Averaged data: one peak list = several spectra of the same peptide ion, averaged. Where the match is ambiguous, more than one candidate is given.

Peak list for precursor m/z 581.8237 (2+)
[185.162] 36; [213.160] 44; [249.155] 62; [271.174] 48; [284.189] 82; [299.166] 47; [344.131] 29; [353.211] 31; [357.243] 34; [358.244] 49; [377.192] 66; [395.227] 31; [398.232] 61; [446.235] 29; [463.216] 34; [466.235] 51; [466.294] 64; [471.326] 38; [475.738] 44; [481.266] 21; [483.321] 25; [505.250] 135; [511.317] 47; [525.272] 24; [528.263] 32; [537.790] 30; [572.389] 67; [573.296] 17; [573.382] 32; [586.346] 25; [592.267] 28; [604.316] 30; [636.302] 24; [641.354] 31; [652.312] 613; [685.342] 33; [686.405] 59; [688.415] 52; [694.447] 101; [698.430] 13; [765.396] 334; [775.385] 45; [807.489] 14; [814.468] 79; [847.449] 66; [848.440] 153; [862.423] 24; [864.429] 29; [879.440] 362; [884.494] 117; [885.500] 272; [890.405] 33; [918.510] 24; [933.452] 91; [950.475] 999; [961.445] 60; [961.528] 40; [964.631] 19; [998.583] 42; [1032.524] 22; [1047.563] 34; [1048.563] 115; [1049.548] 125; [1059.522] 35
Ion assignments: y3 +MAR (377.192) | y4 +Q (505.250) | y5 +F (652.312) | y6 +L (765.396) | y7 +N (879.440) | y8 +A (950.475) | y8++ (475.738) | y9 +V (1049.548) | y9++ (525.272) | b2 +LV (213.160) | b3 +A (284.189) | b4 +N (398.232) | b5 +L (511.317) | y7-NH3 (862.423) | y8-NH3 (933.452) | y9-NH3 (1032.524) | b6-NH3 (641.354) | a2 (185.162) | a5 (483.321) | parent-NH3++ (573.296) | ANL internal (299.166) | ANLF internal (446.235)
First choice: LVANLFQMAR (almost certain, 99%)
PTMs: none | Elemental formula: C52H87N15O13S | Matched intensity: 60% | Bonds covered: 7 of 9 | Order not fixed by the main ion series: M8-R10

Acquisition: The sample under study is from Zea mays. These are CID spectra.